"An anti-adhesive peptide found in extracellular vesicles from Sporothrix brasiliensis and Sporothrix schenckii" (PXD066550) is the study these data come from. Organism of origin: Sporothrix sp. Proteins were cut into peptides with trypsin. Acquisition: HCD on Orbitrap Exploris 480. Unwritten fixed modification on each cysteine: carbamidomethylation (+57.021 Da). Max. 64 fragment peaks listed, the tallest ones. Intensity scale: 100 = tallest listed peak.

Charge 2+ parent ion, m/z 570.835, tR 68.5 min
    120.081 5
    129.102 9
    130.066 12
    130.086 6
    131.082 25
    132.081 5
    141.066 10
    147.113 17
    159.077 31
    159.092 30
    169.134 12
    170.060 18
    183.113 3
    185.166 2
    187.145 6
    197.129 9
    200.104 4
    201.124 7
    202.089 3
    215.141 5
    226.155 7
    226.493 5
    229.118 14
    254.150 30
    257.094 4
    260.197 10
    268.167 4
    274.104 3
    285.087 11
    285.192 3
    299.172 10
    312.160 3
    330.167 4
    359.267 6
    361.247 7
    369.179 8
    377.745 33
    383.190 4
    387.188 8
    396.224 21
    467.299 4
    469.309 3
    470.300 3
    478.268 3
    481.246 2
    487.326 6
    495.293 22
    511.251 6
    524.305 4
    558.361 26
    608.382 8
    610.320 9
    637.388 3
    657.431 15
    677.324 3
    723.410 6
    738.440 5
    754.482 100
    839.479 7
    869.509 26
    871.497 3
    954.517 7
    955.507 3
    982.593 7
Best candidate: GTLDPVAQVLK (99%)
Molecular formula: C51H89N13O16; Bonds covered: 9 of 10; Observed mass: 1139.655 Da; Order not shown by the fragments: G1-T2
Peaks accounted for:
mz,ion
129.102,y1-H2O
130.086,y1-NH3
131.082,a2
141.066,b2-H2O
147.113,y1
159.077,b2
169.134,PV-CO internal
187.145,TL-CO internal
197.129,PV internal
200.104,AQ internal
201.124,LD-CO internal
215.141,TL internal
229.118,LD internal
254.150,b3-H2O
260.197,y2
268.167,PVA internal
299.172,VAQ internal
330.167,TLD internal
359.267,y3
369.179,b4-H2O
377.745,y7++
383.190,DPVA internal
387.188,b4
396.224,PVAQ internal
470.300,y4-NH3
487.326,y4
495.293,PVAQV internal
558.361,y5
657.431,y6
754.482,y7
869.509,y8
982.593,y9